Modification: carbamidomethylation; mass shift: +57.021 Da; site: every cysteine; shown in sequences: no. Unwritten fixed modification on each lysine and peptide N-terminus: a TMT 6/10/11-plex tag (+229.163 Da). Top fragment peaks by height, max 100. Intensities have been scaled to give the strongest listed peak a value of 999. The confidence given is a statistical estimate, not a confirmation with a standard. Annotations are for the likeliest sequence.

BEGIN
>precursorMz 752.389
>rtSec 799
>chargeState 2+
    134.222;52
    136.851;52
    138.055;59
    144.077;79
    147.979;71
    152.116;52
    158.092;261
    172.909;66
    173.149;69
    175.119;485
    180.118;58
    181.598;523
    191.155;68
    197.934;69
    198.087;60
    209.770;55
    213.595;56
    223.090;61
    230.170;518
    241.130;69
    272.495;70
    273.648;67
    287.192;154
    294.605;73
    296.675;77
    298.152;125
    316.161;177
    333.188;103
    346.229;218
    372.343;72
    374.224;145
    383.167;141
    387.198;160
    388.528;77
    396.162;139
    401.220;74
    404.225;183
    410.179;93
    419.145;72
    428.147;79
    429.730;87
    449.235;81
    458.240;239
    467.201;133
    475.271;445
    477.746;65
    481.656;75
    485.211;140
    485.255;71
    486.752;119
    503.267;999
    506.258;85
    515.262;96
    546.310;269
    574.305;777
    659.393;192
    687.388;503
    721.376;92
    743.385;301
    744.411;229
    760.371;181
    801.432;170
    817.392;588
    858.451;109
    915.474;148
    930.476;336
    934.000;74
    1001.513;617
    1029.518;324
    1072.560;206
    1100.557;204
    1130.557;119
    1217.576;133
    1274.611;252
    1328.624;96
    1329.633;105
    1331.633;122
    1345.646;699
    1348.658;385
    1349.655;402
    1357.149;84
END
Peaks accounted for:
158.092: y1-NH3
175.119: y1
230.170: cleaved tag
287.192: b1
316.161: y3-NH3
333.188: y3
346.229: a2
374.224: b2
387.198: y4-NH3
404.225: y4
458.240: y5-NH3
485.255: b3-H2O
503.267: b3
515.262: y6-NH3
546.310: a4
574.305: b4
659.393: a5
687.388: b5
743.385: parent-H2O²⁺
744.411: b6
760.371: y10
801.432: b7
817.392: y11
858.451: b8
915.474: b9
930.476: y12
1001.513: y13
1029.518: b11
1072.560: a12
1100.557: b12
1130.557: y14
What it could be:
* GSEALGGGGGGAAGTR	0.99
Modifications: only the fixed ones
Chemical formula: C57[13C]4H103N20[15N]O23
Monoisotopic mass: 1502.7640 Da
Intensity explained: 59%
Backbone bonds with an ion: 13 of 15
From protein: Sodium- and chloride-dependent GABA transporter 3 (Slc6a11, P31647)
Residues: 20-35
Protein's organism: Rattus norvegicus
Measured neutral mass: 1502.763 Da

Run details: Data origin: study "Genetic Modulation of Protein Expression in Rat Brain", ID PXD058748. The biological source of the sample is Rattus norvegicus. Conditions of this sample: material: whole brain. Protein digestion was performed with trypsin. Which instrument and fragmentation? Orbitrap Fusion and HCD.